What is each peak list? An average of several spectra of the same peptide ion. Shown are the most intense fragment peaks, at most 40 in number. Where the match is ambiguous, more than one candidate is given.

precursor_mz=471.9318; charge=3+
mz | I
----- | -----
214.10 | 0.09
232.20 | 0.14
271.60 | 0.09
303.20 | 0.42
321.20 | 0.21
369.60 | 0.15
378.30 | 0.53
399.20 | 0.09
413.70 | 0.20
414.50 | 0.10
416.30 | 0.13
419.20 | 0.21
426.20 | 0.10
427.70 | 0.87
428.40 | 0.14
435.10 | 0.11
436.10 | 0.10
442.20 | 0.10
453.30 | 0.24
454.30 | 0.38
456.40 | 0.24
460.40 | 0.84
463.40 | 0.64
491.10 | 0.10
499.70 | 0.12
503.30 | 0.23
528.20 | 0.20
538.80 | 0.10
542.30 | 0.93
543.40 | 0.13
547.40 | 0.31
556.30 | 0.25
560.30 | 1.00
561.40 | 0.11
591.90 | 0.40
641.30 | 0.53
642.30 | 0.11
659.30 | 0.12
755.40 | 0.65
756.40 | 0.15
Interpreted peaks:
m/z 232.20: y2
m/z 303.20: y3
m/z 416.30: y4
m/z 503.30: y5
m/z 560.30: y6
m/z 659.30: y7
m/z 528.20: b5
m/z 641.30: b6
m/z 755.40: b7
m/z 378.30: b7++
m/z 427.70: b8++
m/z 456.40: b9++
m/z 499.70: b10++
m/z 556.30: b11++
m/z 591.90: b12++
m/z 214.10: y2-H2O
m/z 399.20: y4-NH3
m/z 547.40: b11-H2O++
m/z 321.20: b6++ or y7-H2O++
m/z 561.40: y6 isotope
m/z 642.30: b6 isotope
m/z 756.40: b7 isotope
ID: NKGDILNVGSIAGR, probability 99%
Elemental formula: C59H104N20O20 | Calculated mass: 1412.7736 Da | Bond coverage: 8 of 13 | Protein: NADP-dependent 3-hydroxy acid dehydrogenase (SPAC521.03, Q9P7B4) | Species: Schizosaccharomyces pombe | Residues whose order the peaks leave open: N1-I5, G13-R14

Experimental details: The analysed material came from Schizosaccharomyces pombe. MS2 fragmentation method: CID. Low-resolution MS/MS; allow 0.5 m/z on fragment masses.